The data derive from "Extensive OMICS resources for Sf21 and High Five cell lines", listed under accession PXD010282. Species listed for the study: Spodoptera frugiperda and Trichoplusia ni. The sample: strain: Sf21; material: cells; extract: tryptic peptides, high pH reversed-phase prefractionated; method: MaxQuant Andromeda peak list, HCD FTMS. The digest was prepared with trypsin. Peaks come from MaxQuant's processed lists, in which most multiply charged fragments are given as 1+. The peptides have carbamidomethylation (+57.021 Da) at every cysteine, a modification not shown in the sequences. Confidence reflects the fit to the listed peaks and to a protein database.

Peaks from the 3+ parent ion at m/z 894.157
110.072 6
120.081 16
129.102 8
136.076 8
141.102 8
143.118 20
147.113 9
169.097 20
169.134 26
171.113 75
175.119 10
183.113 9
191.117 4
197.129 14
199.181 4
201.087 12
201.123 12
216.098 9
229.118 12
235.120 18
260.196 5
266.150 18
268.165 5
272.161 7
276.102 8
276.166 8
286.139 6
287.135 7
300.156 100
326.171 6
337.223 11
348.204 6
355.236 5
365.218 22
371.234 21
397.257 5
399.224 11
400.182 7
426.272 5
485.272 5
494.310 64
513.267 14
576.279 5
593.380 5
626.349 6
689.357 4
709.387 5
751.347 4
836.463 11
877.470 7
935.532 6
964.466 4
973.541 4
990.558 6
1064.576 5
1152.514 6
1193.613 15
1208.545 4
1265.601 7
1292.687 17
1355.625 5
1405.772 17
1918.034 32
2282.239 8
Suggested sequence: VAEVPAPVPTSNIIVEEVNEVPHIK
Estimated confidence: 99%
Elemental formula: C121H198N30O38; Calculated mass: 2679.4483 Da; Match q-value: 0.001; Measured neutral mass: 2679.449 Da; Order not shown by the fragments: V1-A2, P5-V8, P9-I13, N19-E20
Peak annotations:
y1+ 147.11
y2+ 260.20
y3+ 397.26
y4+ 494.31
y5+ 593.38
y7+ 836.46
y8+ 935.53
y9+ 1064.58
y10+ 1193.61
y11+ 1292.69
y12+ 1405.77
y17+ 1918.03
y21+ 2282.24
b2+ 171.11
b3+ 300.16
b4+ 399.22
y1-H2O+ 129.10
a2+ 143.12
a3+ 272.16
PA-CO internal 141.10
PA internal 169.10
VP-CO internal 169.13
VP internal 197.13
AE internal 201.09
EV-CO internal 201.12
EV internal 229.12
PH internal 235.12
PAP internal 266.15
VPA internal 268.17
PTS internal 286.14
EVP internal 326.17
PHI internal 348.20
VPAP internal 365.22
PTSN internal 400.18
PTSNI internal 513.27
PTSNII internal 626.35
Imm-H 110.07